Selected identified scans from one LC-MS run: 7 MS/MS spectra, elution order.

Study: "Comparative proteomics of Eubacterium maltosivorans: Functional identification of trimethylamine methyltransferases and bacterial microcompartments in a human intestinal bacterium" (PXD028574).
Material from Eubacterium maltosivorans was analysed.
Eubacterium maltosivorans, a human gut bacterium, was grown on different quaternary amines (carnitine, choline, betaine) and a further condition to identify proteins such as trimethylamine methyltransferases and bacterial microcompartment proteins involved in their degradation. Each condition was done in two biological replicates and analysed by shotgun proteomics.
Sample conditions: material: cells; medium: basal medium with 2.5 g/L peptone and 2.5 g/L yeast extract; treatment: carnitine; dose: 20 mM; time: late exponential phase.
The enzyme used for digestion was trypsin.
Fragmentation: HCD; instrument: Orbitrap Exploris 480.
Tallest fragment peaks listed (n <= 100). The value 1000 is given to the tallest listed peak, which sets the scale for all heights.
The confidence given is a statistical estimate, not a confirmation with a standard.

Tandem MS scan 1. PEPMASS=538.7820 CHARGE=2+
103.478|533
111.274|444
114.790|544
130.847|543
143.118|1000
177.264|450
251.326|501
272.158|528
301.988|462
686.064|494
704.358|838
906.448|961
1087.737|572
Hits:
- AVTTGVNASEK (0.90)
PTMs: none
Precursor error: -1.4 ppm
Peak identities: 704.358 [y7] | 906.448 [y9 +TT] | 272.158 [b3 +AVT] | 143.118 [a2]

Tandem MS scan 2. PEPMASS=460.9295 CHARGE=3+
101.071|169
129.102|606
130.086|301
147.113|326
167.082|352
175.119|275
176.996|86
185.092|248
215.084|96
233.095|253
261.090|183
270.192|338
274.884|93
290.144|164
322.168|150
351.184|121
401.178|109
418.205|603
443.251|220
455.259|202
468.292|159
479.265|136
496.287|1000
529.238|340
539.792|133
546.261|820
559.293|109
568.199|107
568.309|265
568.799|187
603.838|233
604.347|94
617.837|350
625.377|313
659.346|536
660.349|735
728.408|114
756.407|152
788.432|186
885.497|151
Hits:
- RLPEPYKGHGVK (0.99)
PTMs: none
Precursor error: -0.5 ppm
Peak identities: 147.113 [y1 +K] | 625.377 [y6] | 788.432 [y7 +Y] | 885.497 [y8 +P] | 443.251 [y8^2+] | 270.192 [b2 +RL] | 496.287 [b4 +PE] | 756.407 [b6 +PY] | 539.792 [b9^2+ +KGH] | 568.309 [b10^2+ +G] | 617.837 [b11^2+ +V] | 129.102 [y1-H2O] | 130.086 [y1-NH3] | 603.838 [y11-H2O^2+] | 175.119 [b3-H2O^2+] | 479.265 [b4-NH3] | 559.293 [b10-H2O^2+] | 468.292 [a4] | 728.408 [a6] | 455.259 [precursor-NH3^3+]

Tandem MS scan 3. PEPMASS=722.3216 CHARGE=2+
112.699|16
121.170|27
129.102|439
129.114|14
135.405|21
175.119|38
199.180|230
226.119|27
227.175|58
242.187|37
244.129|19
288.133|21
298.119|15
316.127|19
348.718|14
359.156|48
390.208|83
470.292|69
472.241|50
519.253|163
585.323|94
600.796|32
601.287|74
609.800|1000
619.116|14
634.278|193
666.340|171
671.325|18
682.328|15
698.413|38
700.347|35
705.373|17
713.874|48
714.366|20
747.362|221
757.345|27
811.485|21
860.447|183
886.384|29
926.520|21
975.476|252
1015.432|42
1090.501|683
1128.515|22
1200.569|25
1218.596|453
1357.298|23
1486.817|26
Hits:
- EWIEESSYSSAR (0.90)
PTMs: none
Precursor error: -1.9 ppm
Peak identities: 175.119 [y1 +R] | 757.345 [y7] | 886.384 [y8 +E] | 1015.432 [y9 +E] | 1128.515 [y10 +I] | 316.127 [b2 +EW] | 298.119 [b2-H2O] | 288.133 [a2] | 129.114 [R immonium]
Apparently also in the isolation window: LIKDDLLDEGSAR, charge 2, m/z 722.88; its peaks: 227.175 [b2] | 390.208 [y4] | 519.253 [y5] | 585.323 [b5] | 634.278 [y6] | 747.362 [y7] | 811.485 [b7] | 860.447 [y8] | 926.520 [b8] | 975.476 [y9] | 1090.501 [y10] | 1218.596 [y11]

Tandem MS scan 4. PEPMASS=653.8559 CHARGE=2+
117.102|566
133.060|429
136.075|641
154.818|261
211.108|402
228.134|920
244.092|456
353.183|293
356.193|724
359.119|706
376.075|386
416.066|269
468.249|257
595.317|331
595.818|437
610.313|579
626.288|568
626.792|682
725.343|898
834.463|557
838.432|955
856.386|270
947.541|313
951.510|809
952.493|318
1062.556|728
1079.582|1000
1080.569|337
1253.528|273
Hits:
- VQQIIDAAASYK (0.99)
PTMs: none
Precursor error: +3.4 ppm
Peak identities: 468.249 [y4] | 610.313 [y6 +AA] | 725.343 [y7 +D] | 838.432 [y8 +I] | 951.510 [y9 +I] | 1079.582 [y10 +Q] | 228.134 [b2 +VQ] | 356.193 [b3 +Q] | 1062.556 [y10-NH3] | 595.317 [y11-H2O^2+] | 595.818 [y11-NH3^2+] | 211.108 [b2-NH3] | 136.075 [Y immonium]

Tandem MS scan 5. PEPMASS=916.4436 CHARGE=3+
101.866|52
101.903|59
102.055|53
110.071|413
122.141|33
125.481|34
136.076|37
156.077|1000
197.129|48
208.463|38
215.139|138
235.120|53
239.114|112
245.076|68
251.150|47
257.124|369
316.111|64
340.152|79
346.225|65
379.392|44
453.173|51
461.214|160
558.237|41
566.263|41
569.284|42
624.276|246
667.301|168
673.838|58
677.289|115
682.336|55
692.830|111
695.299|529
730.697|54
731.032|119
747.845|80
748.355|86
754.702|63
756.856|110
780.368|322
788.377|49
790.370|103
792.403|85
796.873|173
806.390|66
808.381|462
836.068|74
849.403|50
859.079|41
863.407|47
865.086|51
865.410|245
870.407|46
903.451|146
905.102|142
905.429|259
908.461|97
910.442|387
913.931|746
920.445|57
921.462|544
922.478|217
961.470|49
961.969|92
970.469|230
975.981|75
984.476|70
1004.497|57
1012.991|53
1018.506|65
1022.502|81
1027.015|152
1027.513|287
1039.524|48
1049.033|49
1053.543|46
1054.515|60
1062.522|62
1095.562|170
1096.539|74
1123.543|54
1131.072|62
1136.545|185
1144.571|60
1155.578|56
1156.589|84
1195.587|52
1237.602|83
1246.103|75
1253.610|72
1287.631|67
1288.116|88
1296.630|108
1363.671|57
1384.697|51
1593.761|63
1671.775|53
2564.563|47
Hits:
- ELDEAHILPHGGDQVNNKGVYGFTH (0.99)
PTMs: none
Precursor error: -0.4 ppm
Peak identities: 156.077 [y1 +H] | 257.124 [y2 +T] | 461.214 [y4 +GF] | 624.276 [y5 +Y] | 780.368 [y7 +GV] | 908.461 [y8 +K] | 1022.502 [y9 +N] | 1136.545 [y10 +N] | 1363.671 [y12 +QV] | 682.336 [y12^2+] | 796.873 [y15^2+ +GGD] | 865.410 [y16^2+ +H] | 913.931 [y17^2+ +P] | 970.469 [y18^2+ +L] | 1027.015 [y19^2+ +I] | 1131.072 [y21^2+ +AH] | 1195.587 [y22^2+ +E] | 558.237 [b5] | 695.299 [b6 +H] | 808.381 [b7 +I] | 921.462 [b8 +L] | 1018.506 [b9 +P] | 1155.578 [b10 +H] | 692.830 [b13^2+ +GGD] | 756.856 [b14^2+ +Q] | 806.390 [b15^2+ +V] | 863.407 [b16^2+ +N] | 920.445 [b17^2+ +N] | 984.476 [b18^2+ +K] | 1012.991 [b19^2+ +G] | 1062.522 [b20^2+ +V] | 1246.103 [b23^2+ +YGF] | 1296.630 [b24^2+ +T] | 239.114 [y2-H2O] | 1004.497 [y9-H2O] | 905.429 [y17-NH3^2+] | 961.470 [y18-H2O^2+] | 961.969 [y18-NH3^2+] | 340.152 [b3-H2O] | 677.289 [b6-H2O] | 790.370 [b7-H2O] | 903.451 [b8-H2O] | 569.284 [b10-H2O^2+] | 747.845 [b14-H2O^2+] | 1593.761 [b15-H2O] | 1237.602 [b23-NH3^2+] | 1287.631 [b24-H2O^2+] | 1288.116 [b24-NH3^2+] | 102.055 [a1] | 215.139 [a2] | 667.301 [a6] | 910.442 [precursor-H2O^3+] | 235.120 [internal PH] | 245.076 [internal DE] | 251.150 [internal HI] | 316.111 [internal DEA] | 453.173 [internal DEAH] | 110.071 [H immonium] | 136.076 [Y immonium] | 1027.513 [y19^2+ M+1]

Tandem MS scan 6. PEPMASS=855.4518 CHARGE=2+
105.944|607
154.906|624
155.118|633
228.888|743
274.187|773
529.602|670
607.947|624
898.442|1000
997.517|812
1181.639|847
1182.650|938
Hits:
- EGDKVALVGFGTFDVR (0.90)
PTMs: none
Precursor error: +6.2 ppm
Peak identities: 274.187 [y2 +VR] | 898.442 [y8] | 997.517 [y9 +V] | 1181.639 [y11 +AL] | 1182.650 [y11 M+1]

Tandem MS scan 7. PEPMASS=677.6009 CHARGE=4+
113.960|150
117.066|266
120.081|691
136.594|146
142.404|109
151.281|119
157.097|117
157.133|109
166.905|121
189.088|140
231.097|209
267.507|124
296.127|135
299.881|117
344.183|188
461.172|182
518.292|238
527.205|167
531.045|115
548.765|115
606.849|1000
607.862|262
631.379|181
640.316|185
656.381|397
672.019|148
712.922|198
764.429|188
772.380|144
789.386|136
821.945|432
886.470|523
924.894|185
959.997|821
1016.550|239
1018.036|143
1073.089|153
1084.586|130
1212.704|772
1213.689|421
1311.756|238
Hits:
- GSSTTELIFEDCIVPKENLLGKEGK (0.90)
PTMs: none
Precursor error: -1.5 ppm
Peak identities: 518.292 [y5] | 631.379 [y6 +L] | 1212.704 [y11] | 606.849 [y11^2+] | 1311.756 [y12 +V] | 656.381 [y12^2+] | 712.922 [y13^2+ +I] | 764.429 [y14^2+ +C] | 821.945 [y15^2+ +D] | 886.470 [y16^2+ +E] | 959.997 [y17^2+ +F] | 1016.550 [y18^2+ +I] | 1073.089 [y19^2+ +L] | 789.386 [b8] | 117.066 [a2] | 189.088 [internal ST] | 231.097 [internal TE] | 344.183 [internal TEL] | 461.172 [internal EDCI] | 120.081 [F immonium]